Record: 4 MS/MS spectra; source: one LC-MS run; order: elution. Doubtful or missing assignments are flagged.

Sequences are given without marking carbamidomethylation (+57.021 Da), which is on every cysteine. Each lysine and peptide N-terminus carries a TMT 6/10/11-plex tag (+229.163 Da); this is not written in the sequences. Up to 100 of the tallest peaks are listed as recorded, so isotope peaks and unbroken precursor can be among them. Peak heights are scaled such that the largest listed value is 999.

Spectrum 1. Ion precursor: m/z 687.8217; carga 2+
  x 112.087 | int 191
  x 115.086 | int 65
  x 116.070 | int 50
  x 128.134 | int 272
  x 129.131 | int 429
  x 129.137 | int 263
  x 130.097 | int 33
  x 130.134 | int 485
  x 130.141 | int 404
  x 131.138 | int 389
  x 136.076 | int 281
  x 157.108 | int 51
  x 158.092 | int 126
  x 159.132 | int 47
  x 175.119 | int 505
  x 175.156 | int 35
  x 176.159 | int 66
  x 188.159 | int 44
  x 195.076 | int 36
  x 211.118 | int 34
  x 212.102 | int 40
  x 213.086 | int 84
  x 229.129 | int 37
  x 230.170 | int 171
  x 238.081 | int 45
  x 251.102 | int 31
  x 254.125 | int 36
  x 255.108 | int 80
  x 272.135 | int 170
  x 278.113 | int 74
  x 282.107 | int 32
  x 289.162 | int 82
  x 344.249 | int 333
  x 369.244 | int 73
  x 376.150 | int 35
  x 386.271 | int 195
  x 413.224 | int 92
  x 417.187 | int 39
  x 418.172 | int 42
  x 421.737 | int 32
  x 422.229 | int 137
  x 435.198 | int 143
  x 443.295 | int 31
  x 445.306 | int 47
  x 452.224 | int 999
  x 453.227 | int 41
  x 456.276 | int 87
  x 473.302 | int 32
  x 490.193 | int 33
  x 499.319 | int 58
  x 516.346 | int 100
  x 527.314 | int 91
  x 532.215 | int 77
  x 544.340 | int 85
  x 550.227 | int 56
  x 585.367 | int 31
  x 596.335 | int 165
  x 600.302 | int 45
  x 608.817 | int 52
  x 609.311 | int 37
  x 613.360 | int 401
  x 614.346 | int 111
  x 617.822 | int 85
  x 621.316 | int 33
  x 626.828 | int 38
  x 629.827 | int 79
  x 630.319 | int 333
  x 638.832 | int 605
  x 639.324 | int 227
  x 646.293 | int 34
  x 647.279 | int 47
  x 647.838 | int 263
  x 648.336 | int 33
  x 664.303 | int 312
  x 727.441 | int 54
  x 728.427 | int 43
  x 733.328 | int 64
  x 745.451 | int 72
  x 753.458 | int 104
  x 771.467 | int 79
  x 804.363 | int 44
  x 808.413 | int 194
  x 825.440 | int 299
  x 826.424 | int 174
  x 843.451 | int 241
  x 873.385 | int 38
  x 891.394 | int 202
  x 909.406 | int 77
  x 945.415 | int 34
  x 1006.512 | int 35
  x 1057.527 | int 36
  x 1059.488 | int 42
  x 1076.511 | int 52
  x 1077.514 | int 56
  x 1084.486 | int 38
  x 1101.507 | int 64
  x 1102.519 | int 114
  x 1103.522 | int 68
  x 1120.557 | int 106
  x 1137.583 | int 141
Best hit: RSAS[Phospho]PDYNR
Conf.: confident, 99%
Fragment assignments: 112.09 = R-NH3 immonium; 128.13 = tag reporter; 129.13 = tag reporter; 129.14 = tag reporter; 130.13 = tag reporter; 130.14 = tag reporter; 131.14 = tag reporter; 136.08 = Y immonium; 157.11 = y1-H2O; 158.09 = y1-NH3; 175.12 = y1; 213.09 = int(PD); 230.17 = cleaved tag; 272.14 = y2-NH3; 278.11 = int(YN); 289.16 = y2; 376.15 = int(PDY); 386.27 = b1; 413.22 = b6-H3PO4^2+; 435.20 = y3-NH3; 445.31 = a2; 452.22 = y3; 453.23 = y3 isotope; 456.28 = b2-NH3; 473.30 = b2; 490.19 = int(PDYN); 516.35 = a3; 527.31 = b3-NH3; 544.34 = b3; 550.23 = y4-NH3; 613.36 = b4-H3PO4; 638.83 = prec-H3PO4^2+; 646.29 = y5-H2O; 647.28 = y5-NH3; 664.30 = y5; 733.33 = y6-H3PO4; 804.36 = y7-H3PO4; 825.44 = b6-H3PO4; 891.39 = y8-H3PO4

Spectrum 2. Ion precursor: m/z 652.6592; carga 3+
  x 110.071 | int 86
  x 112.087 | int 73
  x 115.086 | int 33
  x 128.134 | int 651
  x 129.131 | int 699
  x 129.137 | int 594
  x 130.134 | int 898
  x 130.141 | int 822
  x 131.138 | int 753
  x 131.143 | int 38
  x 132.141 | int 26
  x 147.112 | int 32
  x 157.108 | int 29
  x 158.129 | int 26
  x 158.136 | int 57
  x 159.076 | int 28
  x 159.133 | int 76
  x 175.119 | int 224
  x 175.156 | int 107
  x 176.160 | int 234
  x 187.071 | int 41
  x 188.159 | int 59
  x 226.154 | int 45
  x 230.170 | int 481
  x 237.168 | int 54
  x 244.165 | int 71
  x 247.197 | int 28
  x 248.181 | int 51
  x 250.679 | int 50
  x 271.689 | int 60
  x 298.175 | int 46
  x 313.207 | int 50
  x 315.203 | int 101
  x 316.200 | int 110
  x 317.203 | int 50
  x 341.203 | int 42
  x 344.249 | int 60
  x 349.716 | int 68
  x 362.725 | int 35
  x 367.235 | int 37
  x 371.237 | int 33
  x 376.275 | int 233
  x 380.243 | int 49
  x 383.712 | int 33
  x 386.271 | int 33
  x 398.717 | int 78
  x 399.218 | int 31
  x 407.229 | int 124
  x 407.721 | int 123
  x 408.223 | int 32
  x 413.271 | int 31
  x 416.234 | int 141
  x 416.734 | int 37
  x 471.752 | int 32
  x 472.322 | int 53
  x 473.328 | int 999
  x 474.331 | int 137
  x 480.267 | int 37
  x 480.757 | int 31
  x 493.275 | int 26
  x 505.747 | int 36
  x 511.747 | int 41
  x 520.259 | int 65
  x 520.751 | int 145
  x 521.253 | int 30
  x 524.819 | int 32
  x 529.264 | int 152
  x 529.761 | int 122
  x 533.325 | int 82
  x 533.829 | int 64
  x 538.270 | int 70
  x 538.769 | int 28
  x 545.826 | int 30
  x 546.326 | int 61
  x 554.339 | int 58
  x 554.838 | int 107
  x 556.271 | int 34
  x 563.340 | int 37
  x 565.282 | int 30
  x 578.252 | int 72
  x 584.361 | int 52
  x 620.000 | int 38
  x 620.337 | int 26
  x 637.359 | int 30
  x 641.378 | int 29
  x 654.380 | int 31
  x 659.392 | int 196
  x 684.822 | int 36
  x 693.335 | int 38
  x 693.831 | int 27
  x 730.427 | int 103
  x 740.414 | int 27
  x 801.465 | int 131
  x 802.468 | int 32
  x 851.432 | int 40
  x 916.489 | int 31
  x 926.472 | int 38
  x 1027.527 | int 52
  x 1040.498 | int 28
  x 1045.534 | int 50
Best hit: RRSS[Phospho]DEDAAGEPK
Conf.: probable, 85%
Could also be: RRS[Phospho]SDEDAAGEPK (unlikely, 15%)
Too few site-determining ions to place the modification firmly.
Fragment assignments for the first candidate: 112.09 = R-NH3 immonium; 128.13 = tag reporter; 129.13 = tag reporter; 129.14 = tag reporter; 130.13 = tag reporter; 130.14 = tag reporter; 131.14 = tag reporter; 131.14 = tag reporter; 132.14 = tag reporter isotope; 230.17 = cleaved tag; 237.17 = y2^2+; 271.69 = b2^2+; 315.20 = b3^2+; 349.72 = b4-H3PO4^2+; 376.28 = y1; 386.27 = b1; 407.23 = b5-H3PO4^2+; 471.75 = b6-H3PO4^2+; 473.33 = y2; 474.33 = y2 isotope; 529.26 = b7-H3PO4^2+; 529.76 = b7-H3PO4^2+ isotope; 578.25 = b7^2+; 584.36 = y3-H2O; 620.00 = prec-H3PO4^3+; 620.34 = prec-H3PO4^3+ isotope; 641.38 = y4-H2O; 659.39 = y4; 693.34 = b11-H3PO4^2+; 693.83 = b11-H3PO4^2+ isotope; 730.43 = y5; 801.47 = y6; 802.47 = y6 isotope; 916.49 = y7; 1027.53 = y8-H2O; 1045.53 = y8

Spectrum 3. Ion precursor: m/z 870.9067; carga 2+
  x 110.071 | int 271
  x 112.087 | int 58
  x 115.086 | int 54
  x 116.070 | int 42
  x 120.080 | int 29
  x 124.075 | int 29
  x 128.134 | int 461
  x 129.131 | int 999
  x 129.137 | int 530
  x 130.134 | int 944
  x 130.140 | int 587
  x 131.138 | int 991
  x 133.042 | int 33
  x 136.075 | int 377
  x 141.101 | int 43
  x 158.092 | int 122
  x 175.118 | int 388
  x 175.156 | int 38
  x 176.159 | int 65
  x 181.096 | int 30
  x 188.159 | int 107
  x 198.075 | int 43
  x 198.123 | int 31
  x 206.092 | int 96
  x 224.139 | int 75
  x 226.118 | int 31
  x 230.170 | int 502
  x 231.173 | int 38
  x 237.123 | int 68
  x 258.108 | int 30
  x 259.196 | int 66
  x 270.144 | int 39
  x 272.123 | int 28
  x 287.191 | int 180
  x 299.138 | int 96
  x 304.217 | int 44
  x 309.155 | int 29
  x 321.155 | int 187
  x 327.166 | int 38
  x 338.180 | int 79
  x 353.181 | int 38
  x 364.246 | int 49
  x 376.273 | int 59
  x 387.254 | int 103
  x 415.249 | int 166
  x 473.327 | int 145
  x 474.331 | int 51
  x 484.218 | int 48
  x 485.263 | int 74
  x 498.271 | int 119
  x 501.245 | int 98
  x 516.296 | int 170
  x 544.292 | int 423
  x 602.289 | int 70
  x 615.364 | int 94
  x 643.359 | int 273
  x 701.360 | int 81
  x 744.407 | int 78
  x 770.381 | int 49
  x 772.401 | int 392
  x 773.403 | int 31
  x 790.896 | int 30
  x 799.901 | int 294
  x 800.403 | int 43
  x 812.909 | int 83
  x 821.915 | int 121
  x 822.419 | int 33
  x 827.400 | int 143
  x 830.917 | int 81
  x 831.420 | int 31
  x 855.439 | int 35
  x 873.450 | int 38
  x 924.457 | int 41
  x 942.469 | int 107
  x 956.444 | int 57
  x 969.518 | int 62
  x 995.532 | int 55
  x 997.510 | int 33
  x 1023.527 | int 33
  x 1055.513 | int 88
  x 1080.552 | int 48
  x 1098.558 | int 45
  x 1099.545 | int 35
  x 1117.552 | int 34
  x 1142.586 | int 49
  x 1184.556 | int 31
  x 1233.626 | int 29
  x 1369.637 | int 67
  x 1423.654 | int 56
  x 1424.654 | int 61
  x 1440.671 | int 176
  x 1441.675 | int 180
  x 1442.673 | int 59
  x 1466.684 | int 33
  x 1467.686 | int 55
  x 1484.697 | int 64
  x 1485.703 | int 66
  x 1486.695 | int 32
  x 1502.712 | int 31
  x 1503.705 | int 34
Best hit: GQEVETS[Phospho]VTYYR
Conf.: probable, 95%
Fragment assignments: 112.09 = R-NH3 immonium; 128.13 = tag reporter; 129.13 = tag reporter; 129.14 = tag reporter; 130.13 = tag reporter; 130.14 = tag reporter; 131.14 = tag reporter; 136.08 = Y immonium; 158.09 = y1-NH3; 175.12 = y1; 230.17 = cleaved tag; 231.17 = cleaved tag isotope; 258.11 = int(QE); 259.20 = a1; 287.19 = b1; 321.16 = y2-NH3; 338.18 = y2; 387.25 = a2; 415.25 = b2; 484.22 = y3-NH3; 501.25 = y3; 516.30 = a3; 544.29 = b3; 602.29 = y4; 615.36 = a4; 643.36 = b4; 701.36 = y5; 744.41 = a5; 770.38 = y6-H3PO4; 772.40 = b5; 773.40 = b5 isotope; 821.92 = prec-H3PO4^2+; 822.42 = prec-H3PO4^2+ isotope; 855.44 = b6-H2O; 873.45 = b6; 942.47 = b7-H3PO4; 1099.55 = y9-H3PO4; 1142.59 = b9-H3PO4

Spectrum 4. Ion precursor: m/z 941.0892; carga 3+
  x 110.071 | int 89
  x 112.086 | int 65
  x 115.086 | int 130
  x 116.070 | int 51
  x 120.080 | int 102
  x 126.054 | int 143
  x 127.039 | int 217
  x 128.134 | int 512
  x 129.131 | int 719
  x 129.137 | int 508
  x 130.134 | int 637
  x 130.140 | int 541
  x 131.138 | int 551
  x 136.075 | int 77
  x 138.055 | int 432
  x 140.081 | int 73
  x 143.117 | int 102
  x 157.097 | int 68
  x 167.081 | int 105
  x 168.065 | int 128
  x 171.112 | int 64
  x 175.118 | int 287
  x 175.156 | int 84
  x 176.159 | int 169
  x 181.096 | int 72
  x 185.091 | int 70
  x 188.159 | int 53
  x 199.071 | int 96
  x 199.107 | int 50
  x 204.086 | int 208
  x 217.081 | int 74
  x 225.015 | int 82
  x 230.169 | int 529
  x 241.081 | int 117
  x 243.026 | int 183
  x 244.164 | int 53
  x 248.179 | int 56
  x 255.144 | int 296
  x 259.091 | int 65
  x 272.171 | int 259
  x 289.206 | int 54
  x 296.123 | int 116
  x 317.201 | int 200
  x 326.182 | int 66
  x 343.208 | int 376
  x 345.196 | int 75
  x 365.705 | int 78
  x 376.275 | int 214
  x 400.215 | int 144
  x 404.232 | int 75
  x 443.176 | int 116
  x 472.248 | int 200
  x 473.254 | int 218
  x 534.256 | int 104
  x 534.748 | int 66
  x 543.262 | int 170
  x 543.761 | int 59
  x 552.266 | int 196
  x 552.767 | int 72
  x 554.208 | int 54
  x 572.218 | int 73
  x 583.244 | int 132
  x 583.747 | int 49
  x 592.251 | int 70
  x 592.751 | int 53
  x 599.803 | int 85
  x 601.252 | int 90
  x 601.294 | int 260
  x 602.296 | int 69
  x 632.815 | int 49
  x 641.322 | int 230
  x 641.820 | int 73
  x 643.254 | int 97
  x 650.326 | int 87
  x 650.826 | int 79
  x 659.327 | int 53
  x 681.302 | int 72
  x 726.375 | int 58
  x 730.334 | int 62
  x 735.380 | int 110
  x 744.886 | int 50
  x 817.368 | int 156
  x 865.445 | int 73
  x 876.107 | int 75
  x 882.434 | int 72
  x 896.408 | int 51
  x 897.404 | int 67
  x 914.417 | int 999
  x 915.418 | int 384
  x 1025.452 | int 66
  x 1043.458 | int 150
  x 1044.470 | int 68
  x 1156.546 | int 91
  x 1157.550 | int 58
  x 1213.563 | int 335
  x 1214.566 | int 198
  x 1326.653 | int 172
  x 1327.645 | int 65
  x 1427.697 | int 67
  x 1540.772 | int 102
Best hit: SSS[Phospho]TRS[Phospho]GGGDLTLGLEPSEEEAPR
Conf.: possible, 60%
Could also be: SSST[Phospho]RS[Phospho]GGGDLTLGLEPSEEEAPR (unlikely, 15%); SSS[Phospho]TRSGGGDLT[Phospho]LGLEPSEEEAPR (unlikely, 15%)
Too few site-determining ions to place the modification firmly.
Fragment assignments for the first candidate: 112.09 = R-NH3 immonium; 128.13 = tag reporter; 129.13 = tag reporter; 129.14 = tag reporter; 130.13 = tag reporter; 130.14 = tag reporter; 131.14 = tag reporter; 143.12 = int(LG-CO); 157.10 = int(PS-CO); 167.08 = int(PS-H2O); 171.11 = int(LG); 175.12 = y1; 185.09 = int(PS); 199.07 = int(SE-H2O); 217.08 = int(SE); 230.17 = cleaved tag; 241.08 = int(EE-H2O); 255.14 = y2-NH3; 259.09 = int(EE); 272.17 = y2; 289.21 = a1; 317.20 = b1; 326.18 = y3-NH3; 343.21 = y3; 365.71 = b5-H3PO4^2+; 404.23 = b2; 443.18 = int(EPSE); 472.25 = y4; 473.25 = b3-H3PO4; 572.22 = int(PSEEE); 592.25 = b10-H3PO4^2+; 592.75 = b10-H3PO4^2+ isotope; 601.29 = y5; 602.30 = y5 isotope; 643.25 = int(PSEEEA); 730.33 = y6; 817.37 = y7; 896.41 = y8-H2O; 897.40 = b6-H3PO4; 914.42 = y8; 915.42 = y8 isotope; 1025.45 = y9-H2O; 1043.46 = y9; 1044.47 = y9 isotope; 1156.55 = y10; 1157.55 = y10 isotope; 1213.56 = y11; 1214.57 = y11 isotope; 1326.65 = y12; 1327.65 = y12 isotope; 1427.70 = y13; 1540.77 = y14

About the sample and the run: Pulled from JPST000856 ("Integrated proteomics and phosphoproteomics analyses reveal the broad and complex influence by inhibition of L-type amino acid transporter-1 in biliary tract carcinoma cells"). The sample analysed here came from Homo sapiens. Cells treated with JPH203 for 1 day; proteins digested, TMT-labelled, phosphopeptides enriched by immobilized metal affinity chromatography (IMAC) or whole proteome analysed; fractionated; LC-MS/MS on Q Exactive with MS2-based TMT quantitation. Recorded for this sample: strain: KKU-100; material: biliary tract cancer cells; extract: IMAC phosphopeptide enrichment. Proteins were proteolysed with trypsin. The instrument in this experiment was Q Exactive.